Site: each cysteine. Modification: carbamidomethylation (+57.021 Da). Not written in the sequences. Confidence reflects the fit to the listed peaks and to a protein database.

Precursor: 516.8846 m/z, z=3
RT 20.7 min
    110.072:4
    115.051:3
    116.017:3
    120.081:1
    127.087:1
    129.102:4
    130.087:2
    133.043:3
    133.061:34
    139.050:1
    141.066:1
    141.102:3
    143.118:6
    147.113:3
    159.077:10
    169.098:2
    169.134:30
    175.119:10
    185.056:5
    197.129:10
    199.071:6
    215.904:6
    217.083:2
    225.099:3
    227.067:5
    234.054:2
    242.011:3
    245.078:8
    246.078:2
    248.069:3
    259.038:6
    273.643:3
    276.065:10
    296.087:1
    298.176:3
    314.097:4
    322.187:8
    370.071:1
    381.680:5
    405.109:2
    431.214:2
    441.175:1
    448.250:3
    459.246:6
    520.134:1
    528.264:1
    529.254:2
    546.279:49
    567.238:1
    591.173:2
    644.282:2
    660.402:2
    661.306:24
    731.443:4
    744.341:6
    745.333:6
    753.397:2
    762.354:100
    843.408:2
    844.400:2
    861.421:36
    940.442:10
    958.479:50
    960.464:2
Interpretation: DCEDAPVTDSHFR
Probability: 99%
PTMs: only the fixed ones
Calculated monoisotopic mass: 1547.6311 Da
Backbone bonds with an ion: 11 of 12
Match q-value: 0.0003
From protein: Cartilage intermediate layer protein 2 (Cilp2, D3Z7H8)
Peak assignments: 175.119 y1; 322.187 y2; 459.246 y3; 546.279 y4; 273.643 y4²⁺; 661.306 y5; 762.354 y6; 381.680 y6²⁺; 861.421 y7; 431.214 y7²⁺; 958.479 y8; 276.065 b2; 405.109 b3; 520.134 b4; 591.173 b5; 528.264 y4-H2O; 529.254 y4-NH3; 644.282 y5-NH3; 744.341 y6-H2O; 745.333 y6-NH3; 843.408 y7-H2O; 844.400 y7-NH3; 248.069 a2; 141.102 internal AP-CO; 169.098 internal AP; 169.134 internal PV-CO; 197.129 internal PV; 199.071 internal TD-H2O; 217.083 internal TD; 225.099 internal SH; 227.067 internal ED-H2O; 245.078 internal ED; 298.176 internal PVT; 441.175 internal TDSH; 110.072 imm(H); 120.081 imm(F); 133.043 imm(C(cam))

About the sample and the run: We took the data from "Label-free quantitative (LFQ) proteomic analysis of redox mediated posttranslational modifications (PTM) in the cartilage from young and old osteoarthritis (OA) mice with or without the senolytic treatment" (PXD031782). The analysed material came from Mus musculus. Recorded for this sample: strain: C57BL/6; material: knee joint cartilage; health: osteoarthritis (anterior cruciate ligament transection). Digestion protease: trypsin. Acquired on Q Exactive HF.